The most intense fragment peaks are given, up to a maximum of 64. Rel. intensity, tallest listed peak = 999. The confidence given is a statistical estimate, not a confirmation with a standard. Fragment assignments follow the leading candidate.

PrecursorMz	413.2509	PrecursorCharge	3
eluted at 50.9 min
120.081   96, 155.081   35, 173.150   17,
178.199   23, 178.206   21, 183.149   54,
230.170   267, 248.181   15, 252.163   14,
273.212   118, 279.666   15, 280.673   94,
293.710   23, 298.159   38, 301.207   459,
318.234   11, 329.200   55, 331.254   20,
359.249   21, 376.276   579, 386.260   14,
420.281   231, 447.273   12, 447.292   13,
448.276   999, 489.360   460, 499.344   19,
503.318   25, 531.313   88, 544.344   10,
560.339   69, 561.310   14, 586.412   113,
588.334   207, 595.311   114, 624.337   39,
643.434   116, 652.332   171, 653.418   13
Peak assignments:
120.081 → imm F
155.081 → internal GP
230.170 → cleaved tag
273.212 → a1
293.710 → y3^2
301.207 → b1
359.249 → y1-17
376.276 → y1
420.281 → a2
448.276 → b2
489.360 → y2
531.313 → b3-64
586.412 → y3
588.334 → b4-64
595.311 → b3
624.337 → a4
643.434 → y4
652.332 → b4
Peptide call: [+229.1629]-AFM[+15.9949]GPLK[+229.1629]
Estimated confidence: 0.99
Mods: a TMT 6/10/11-plex tag on the N-terminus, oxidation on M3 and a TMT 6/10/11-plex tag on K7 | Calculated monoisotopic mass: 1236.7306 Da | Precursor error: +0.2 ppm | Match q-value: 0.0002 | Precursor neutral mass: 1236.731 Da

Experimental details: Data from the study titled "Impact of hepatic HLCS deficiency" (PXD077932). The sample comes from Mus musculus. Enzyme: trypsin. The measurements used Orbitrap Fusion Lumos as the mass spectrometer and HCD for fragmentation.